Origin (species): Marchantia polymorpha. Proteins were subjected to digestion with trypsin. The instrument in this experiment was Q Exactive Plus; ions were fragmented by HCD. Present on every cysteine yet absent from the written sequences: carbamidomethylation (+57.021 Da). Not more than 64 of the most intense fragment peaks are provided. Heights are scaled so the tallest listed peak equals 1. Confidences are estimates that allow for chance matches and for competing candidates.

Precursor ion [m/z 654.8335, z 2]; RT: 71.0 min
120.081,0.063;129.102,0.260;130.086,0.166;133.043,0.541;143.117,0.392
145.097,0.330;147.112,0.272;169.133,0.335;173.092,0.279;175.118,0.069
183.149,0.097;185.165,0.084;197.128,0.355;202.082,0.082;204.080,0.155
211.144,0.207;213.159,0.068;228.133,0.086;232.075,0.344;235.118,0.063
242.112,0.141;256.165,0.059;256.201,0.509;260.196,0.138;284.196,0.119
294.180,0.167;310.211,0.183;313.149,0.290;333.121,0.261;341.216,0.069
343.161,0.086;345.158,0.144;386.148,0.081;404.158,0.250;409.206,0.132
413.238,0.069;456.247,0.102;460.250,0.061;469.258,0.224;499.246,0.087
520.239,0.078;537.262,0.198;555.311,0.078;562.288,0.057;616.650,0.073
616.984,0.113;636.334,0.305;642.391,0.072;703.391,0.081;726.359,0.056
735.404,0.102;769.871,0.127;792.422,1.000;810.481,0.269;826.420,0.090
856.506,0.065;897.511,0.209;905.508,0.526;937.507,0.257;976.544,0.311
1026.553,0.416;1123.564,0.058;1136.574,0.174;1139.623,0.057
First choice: TACAIGVVQDFK
Confidence in the match: 99%
Modified residues: only the fixed ones
Formula: C57H93N15O18S
Calculated monoisotopic mass: 1307.6544 Da
Precursor error: -1.5 ppm
Cleavages seen: 10 of 11
Observed mass: 1307.652 Da
Interpreted peaks: 147.112 [y1]; 294.180 [y2]; 409.206 [y3]; 537.262 [y4]; 636.334 [y5]; 735.404 [y6]; 792.422 [y7]; 905.508 [y8]; 976.544 [y9]; 1136.574 [y10]; 173.092 [b2]; 333.121 [b3]; 404.158 [b4]; 129.102 [y1-H2O]; 130.086 [y1-NH3]; 520.239 [y4-NH3]; 386.148 [b4-H2O]; 145.097 [a2]; 256.165 [internal GVV]; 341.216 [internal AIGV]; 343.161 [internal VQD]; 345.158 [internal CAI]; 120.081 [imm(F)]; 133.043 [imm(C(cam))]